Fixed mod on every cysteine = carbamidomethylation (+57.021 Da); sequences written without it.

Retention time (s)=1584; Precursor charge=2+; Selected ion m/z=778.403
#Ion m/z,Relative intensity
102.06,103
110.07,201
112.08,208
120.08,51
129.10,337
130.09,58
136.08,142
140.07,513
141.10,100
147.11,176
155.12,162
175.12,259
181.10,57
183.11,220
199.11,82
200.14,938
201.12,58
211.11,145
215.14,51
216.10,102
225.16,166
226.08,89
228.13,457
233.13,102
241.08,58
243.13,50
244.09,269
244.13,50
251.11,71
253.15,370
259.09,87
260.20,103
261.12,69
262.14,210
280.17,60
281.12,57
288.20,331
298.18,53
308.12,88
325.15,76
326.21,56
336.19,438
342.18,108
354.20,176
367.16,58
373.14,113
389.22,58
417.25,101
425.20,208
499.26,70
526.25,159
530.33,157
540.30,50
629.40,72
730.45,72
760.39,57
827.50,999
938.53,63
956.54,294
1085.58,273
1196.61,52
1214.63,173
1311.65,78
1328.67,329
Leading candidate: NLNEEEPTVLELR, probability 99%
Explained intensity: 59%
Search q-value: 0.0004
Source protein: Paraoxonase (PON1, F7DTV1)
Position in protein: 122-134
Peak assignments: 102.06 -> immonium E | 175.12 -> y1 | 181.10 -> PT-H2O internal | 183.11 -> TV-H2O internal | 199.11 -> PT internal | 200.14 -> a2 | 201.12 -> TV internal | 211.11 -> b2-NH3 | 215.14 -> LE-CO internal | 216.10 -> NE-CO internal | 226.08 -> NE-H2O internal | 228.13 -> b2 | 241.08 -> EE-H2O internal | 243.13 -> LE internal | 244.09 -> NE internal | 259.09 -> EE internal | 280.17 -> PTV-H2O internal | 288.20 -> y2 | 298.18 -> PTV internal | 325.15 -> b3-NH3 | 342.18 -> b3 | 373.14 -> NEE internal | 417.25 -> y3 | 530.33 -> y4 | 540.30 -> PTVLE internal | 629.40 -> y5 | 730.45 -> y6 | 827.50 -> y7 | 938.53 -> y8-H2O | 956.54 -> y8 | 1085.58 -> y9 | 1196.61 -> y10-H2O | 1214.63 -> y10 | 1311.65 -> y11-NH3 | 1328.67 -> y11

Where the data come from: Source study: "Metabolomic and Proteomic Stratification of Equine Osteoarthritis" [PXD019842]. The origin of the sample is Equus caballus. Conditions of this sample: material: synovial fluid; extract: ProteoMiner depleted. Cleaved with trypsin. Measurements were performed with Q Exactive as the instrument.